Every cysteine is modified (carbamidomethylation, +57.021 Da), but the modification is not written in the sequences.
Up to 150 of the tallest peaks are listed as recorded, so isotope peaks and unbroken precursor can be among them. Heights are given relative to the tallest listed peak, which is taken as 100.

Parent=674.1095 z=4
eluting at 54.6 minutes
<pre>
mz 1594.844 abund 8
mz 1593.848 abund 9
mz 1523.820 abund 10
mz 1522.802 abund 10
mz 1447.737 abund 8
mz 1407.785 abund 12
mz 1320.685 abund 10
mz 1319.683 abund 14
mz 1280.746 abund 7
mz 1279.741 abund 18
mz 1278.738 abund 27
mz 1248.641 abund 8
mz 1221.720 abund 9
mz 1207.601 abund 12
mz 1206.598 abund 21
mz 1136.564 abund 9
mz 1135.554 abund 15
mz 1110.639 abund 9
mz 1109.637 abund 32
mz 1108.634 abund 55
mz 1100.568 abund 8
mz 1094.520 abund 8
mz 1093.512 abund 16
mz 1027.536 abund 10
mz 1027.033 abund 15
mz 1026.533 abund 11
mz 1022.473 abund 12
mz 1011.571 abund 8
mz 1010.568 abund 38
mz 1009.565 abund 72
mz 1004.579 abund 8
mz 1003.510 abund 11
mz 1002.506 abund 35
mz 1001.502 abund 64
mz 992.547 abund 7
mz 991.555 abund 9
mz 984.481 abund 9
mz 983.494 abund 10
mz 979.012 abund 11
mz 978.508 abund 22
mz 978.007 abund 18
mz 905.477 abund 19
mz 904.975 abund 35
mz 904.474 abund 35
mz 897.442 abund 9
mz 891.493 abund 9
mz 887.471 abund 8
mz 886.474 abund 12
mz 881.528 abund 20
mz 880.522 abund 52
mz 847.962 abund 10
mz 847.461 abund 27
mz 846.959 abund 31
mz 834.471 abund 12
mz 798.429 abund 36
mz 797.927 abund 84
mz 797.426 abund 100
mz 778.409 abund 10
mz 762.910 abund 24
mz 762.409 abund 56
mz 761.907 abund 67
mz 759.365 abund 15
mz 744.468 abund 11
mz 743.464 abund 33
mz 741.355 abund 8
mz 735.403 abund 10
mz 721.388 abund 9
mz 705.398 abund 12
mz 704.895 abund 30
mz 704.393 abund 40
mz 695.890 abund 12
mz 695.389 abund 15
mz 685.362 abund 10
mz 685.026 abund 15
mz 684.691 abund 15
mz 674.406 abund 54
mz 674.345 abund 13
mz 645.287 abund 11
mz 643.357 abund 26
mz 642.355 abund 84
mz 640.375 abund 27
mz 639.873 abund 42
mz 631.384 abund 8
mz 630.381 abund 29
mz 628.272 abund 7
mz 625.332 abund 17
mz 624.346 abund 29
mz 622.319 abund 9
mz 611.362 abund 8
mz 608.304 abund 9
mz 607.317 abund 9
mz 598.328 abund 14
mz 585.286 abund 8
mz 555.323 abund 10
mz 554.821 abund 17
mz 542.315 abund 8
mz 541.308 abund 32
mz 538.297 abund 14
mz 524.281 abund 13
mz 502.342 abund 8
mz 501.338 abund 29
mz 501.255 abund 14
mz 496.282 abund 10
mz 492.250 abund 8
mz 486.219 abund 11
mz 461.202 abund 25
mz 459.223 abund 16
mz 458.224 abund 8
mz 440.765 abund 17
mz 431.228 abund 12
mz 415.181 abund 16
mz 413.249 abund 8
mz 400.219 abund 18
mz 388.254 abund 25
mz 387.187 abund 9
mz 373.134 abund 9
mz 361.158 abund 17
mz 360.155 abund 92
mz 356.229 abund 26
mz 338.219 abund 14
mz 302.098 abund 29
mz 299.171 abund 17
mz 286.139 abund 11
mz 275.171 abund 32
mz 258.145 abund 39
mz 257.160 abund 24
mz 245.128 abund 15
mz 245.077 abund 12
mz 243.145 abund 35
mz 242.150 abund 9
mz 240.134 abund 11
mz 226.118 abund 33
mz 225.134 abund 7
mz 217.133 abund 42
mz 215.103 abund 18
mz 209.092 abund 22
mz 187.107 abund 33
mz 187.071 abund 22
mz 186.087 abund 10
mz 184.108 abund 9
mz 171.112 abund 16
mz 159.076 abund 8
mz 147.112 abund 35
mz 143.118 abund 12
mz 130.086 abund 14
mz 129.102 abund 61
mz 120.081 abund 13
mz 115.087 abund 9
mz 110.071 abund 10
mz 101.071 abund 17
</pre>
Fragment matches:
147.112 y1 +K
275.171 y2 +Q
388.254 y3 +L
501.338 y4 +L
630.381 y5 +E
743.464 y6 +L
880.522 y7 +H
440.765 y7++
1009.565 y8 +E
1108.634 y9 +V
554.821 y9++
1221.720 y10 +L
611.362 y10++
1278.738 y11 +G
639.873 y11++
1407.785 y12 +E
704.393 y12++
1522.802 y13 +D
761.907 y13++
1593.848 y14 +A
797.426 y14++
846.959 y15++ +V
904.474 y16++ +D
978.007 y17++ +F
1026.533 y18++ +P
684.691 y18+++
243.145 b2 +NK
356.229 b3 +L
413.249 b4 +G
541.308 b5 +Q
642.355 b6 +T
886.474 b8 +PF
1001.502 b9 +D
501.255 b9++
1100.568 b10 +V
129.102 y1-H2O
130.086 y1-NH3
257.160 y2-H2O
258.145 y2-NH3
991.555 y8-H2O
496.282 y8-H2O++
695.389 y12-H2O++
225.134 b2-H2O
226.118 b2-NH3
338.219 b3-H2O
524.281 b5-NH3
624.346 b6-H2O
625.332 b6-NH3
983.494 b9-H2O
984.481 b9-NH3
492.250 b9-H2O++
143.118 LG-CO internal
159.076 AD-CO internal
171.112 LG internal
186.087 GQ internal
187.071 AD internal
187.107 DV-CO internal
215.103 DV internal
217.133 PF-CO internal
242.150 LQ internal
245.077 DE internal
245.128 PF internal
286.139 DVA internal
299.171 LGQ internal
302.098 DEG internal
360.155 PFD internal
373.134 ADEG internal
400.219 LGQT internal
415.181 VADE internal
459.223 PFDV internal
461.202 TPFD internal
645.287 PFDVAD internal
101.071 imm(Q)
110.071 imm(H)
120.081 imm(F)
361.158 PFD internal isotope
502.342 y4 isotope
542.315 b5 isotope
555.323 y9++ isotope
631.384 y5 isotope
640.375 y11++ isotope
643.357 b6 isotope
685.026 y18+++ isotope
685.362 y18+++ 2nd isotope
695.890 y12-H2O++ isotope
704.895 y12++ isotope
705.398 y12++ 2nd isotope
744.468 y6 isotope
762.409 y13++ isotope
762.910 y13++ 2nd isotope
797.927 y14++ isotope
798.429 y14++ 2nd isotope
847.461 y15++ isotope
847.962 y15++ 2nd isotope
881.528 y7 isotope
887.471 b8 isotope
904.975 y16++ isotope
905.477 y16++ 2nd isotope
978.508 y17++ isotope
979.012 y17++ 2nd isotope
1002.506 b9 isotope
1003.510 b9 2nd isotope
1010.568 y8 isotope
1011.571 y8 2nd isotope
1027.033 y18++ isotope
1027.536 y18++ 2nd isotope
1109.637 y9 isotope
1110.639 y9 2nd isotope
1279.741 y11 isotope
1280.746 y11 2nd isotope
1594.844 y14 isotope
Peptide: NKLGQTPFDVADEGLVEHLELLQK
Confidence: 99%
Calculated mass: 2692.4072 Da
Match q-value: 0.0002
Protein: Protein phosphatase 1 regulatory subunit 12B (PPP1R12B, O60237)
Location: 280-303
Taxon: Homo sapiens
Neutral mass: 2692.409 Da
Order not fixed by the main ion series: N1-K2

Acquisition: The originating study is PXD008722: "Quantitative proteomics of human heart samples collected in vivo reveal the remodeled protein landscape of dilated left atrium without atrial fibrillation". Derived from Homo sapiens. Experimental condition: material: right atrium biopsy; clinical group: mitral valve regurgitation; fraction: 9. The digest was prepared with trypsin. These are HCD spectra acquired on Q Exactive.